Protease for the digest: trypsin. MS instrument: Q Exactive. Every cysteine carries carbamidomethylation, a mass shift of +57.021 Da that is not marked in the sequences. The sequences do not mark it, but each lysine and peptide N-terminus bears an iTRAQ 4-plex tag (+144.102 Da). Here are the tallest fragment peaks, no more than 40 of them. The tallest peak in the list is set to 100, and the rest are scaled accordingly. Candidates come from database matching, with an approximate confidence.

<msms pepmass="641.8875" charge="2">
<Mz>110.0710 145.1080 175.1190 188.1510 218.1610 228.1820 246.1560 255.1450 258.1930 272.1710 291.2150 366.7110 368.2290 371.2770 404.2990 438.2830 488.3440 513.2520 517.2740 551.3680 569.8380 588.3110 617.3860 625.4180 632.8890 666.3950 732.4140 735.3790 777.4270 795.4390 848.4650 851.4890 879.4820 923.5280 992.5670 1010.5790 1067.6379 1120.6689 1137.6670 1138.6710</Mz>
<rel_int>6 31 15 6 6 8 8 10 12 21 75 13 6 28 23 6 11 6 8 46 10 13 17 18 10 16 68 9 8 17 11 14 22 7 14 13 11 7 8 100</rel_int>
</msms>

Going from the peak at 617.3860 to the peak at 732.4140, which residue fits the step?
gap=115.0280; residue=aspartate (D); residue mass=115.0269

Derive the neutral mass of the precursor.
The expression (m/z − 1.00728) × 2 evaluates to 1281.760 Da.

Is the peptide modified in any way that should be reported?
None to report.

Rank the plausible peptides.
AKEDFLK 99%

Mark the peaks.
291.2150 (y1); 732.4140 (b4); 551.3680 (y3); 145.1080 (cleaved tag); 404.2990 (y2); 879.4820 (b5); 617.3860 (b3); 795.4390 (y5); 666.3950 (y4); 992.5670 (b6); 851.4890 (a5); 366.7110 (b4++); 1067.6379 (y6); 488.3440 (b2); 632.8890 (p-H2O++); 517.2740 (int KED); 777.4270 (y5-H2O); 188.1510 (a1)

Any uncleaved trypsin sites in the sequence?
1 left uncut: after K2.

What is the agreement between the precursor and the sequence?
We calculate m/z 641.8902, so the error is -4.2 ppm.